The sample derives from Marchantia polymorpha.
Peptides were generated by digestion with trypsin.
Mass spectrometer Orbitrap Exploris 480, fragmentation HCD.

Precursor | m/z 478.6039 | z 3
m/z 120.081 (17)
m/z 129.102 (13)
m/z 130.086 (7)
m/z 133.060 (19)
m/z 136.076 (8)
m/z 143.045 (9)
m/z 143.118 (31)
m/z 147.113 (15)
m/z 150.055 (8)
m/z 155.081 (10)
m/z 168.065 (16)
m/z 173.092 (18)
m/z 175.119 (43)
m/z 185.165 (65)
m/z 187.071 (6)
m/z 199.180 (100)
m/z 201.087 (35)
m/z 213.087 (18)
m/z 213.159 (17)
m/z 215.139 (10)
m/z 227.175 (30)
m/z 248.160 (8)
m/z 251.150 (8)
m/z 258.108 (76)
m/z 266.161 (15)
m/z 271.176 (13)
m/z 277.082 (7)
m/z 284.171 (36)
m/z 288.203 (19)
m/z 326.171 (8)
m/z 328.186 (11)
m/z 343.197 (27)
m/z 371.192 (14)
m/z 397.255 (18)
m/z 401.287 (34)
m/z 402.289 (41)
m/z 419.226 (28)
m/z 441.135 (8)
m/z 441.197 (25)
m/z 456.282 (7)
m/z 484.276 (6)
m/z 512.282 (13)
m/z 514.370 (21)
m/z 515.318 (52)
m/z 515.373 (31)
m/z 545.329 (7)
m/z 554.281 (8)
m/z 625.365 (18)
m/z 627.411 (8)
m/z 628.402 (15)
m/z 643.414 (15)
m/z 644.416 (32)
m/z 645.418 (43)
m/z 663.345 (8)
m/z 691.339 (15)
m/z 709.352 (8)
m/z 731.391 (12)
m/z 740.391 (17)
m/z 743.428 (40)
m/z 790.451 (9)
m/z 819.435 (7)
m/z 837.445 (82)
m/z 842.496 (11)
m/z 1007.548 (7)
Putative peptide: LIAEGIPDIDIHK
Estimated probability: 99%
Elemental formula: C65H108N16O20
Monoisotopic mass: 1432.7926 Da
Precursor error: -1.9 ppm
Matched intensity: 41%
Bonds covered: 10 of 12
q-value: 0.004
Peptide ends: one end was not made by the enzyme
Annotated peaks: 147.113 -> y1, 284.171 -> y2, 397.255 -> y3, 512.282 -> y4, 625.365 -> y5, 740.391 -> y6, 837.445 -> y7, 419.226 -> y7++, 1007.548 -> y9, 227.175 -> b2, 484.276 -> b5, 129.102 -> y1-H2O, 130.086 -> y1-NH3, 266.161 -> y2-H2O, 819.435 -> y7-H2O, 199.180 -> a2, 456.282 -> a5, 258.108 -> internal AEG, 326.171 -> internal IPD, 371.192 -> internal IAEG, 441.197 -> internal PDID, 554.281 -> internal PDIDI, 691.339 -> internal PDIDIH